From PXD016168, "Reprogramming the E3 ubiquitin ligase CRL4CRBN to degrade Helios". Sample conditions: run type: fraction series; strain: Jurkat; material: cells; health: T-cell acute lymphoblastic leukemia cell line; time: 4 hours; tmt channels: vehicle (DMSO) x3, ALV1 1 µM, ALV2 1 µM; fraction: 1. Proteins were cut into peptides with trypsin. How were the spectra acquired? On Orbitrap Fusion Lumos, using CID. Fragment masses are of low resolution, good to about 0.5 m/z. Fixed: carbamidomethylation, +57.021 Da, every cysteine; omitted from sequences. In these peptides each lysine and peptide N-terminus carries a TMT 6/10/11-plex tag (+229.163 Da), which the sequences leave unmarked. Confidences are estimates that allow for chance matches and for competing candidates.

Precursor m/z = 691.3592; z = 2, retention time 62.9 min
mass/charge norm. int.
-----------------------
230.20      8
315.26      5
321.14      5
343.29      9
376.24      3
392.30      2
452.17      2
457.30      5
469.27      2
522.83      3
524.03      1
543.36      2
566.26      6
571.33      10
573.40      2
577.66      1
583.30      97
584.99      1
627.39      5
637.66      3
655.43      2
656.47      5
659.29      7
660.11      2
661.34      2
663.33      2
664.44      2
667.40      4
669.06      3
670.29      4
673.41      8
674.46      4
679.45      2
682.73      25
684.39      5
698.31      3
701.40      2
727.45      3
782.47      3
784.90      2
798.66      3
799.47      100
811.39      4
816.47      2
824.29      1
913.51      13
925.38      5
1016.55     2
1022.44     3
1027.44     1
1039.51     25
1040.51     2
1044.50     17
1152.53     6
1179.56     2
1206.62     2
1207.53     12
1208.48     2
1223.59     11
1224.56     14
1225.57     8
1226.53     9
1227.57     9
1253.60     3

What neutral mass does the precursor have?
The calculation (m/z − 1.00728) × 2 returns 1380.704 Da.

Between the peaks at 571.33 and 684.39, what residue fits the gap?
The two peaks differ by 113.06; this matches leucine or isoleucine (L/I), residue mass 113.08.

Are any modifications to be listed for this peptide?
Nope.

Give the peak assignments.
469.27: y3
583.30: y4
698.31: y5
811.39: y6
925.38: y7
1039.51: y8
343.29: b1
457.30: b2
571.33: b3
684.39: b4
799.47: b5
913.51: b6
1044.50: b7
1207.53: b8
321.14: y2-NH3
566.26: y4-NH3
1022.44: y8-NH3
667.40: b4-NH3
782.47: b5-NH3
315.26: a1
543.36: a3
656.47: a4
1016.55: a7
1179.56: a8
1040.51: y8 isotope
1208.48: b8 isotope

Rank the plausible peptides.
#1 INNIDNMYR | firm, 99%

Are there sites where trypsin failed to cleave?
Count: 0.

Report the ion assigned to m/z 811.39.
m/z 811.39 is labelled y6, which refers to the last 6 residues (IDNMYR), charge 1+.